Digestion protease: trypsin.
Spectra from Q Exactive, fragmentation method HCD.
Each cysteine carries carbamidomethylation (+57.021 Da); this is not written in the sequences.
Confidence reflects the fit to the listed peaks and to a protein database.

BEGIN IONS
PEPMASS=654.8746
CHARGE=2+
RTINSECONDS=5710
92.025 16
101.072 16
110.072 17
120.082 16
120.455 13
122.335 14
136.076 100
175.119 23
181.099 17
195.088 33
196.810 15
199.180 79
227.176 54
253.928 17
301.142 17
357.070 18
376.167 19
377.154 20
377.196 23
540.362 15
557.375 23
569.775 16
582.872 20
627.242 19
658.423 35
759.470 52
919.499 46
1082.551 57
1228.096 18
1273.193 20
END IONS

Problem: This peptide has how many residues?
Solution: Length: 11 residues.

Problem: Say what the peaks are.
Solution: 136.076 -> imm(Y); 175.119 -> y1; 199.180 -> a2; 227.176 -> b2; 557.375 -> y5; 658.423 -> y6; 759.470 -> y7; 919.499 -> y8

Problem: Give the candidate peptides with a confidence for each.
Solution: LLYCTTGVLLR
Confidence: 0.99

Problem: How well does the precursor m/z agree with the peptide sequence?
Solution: Theory gives m/z 654.8708; the error is then +5.7 ppm.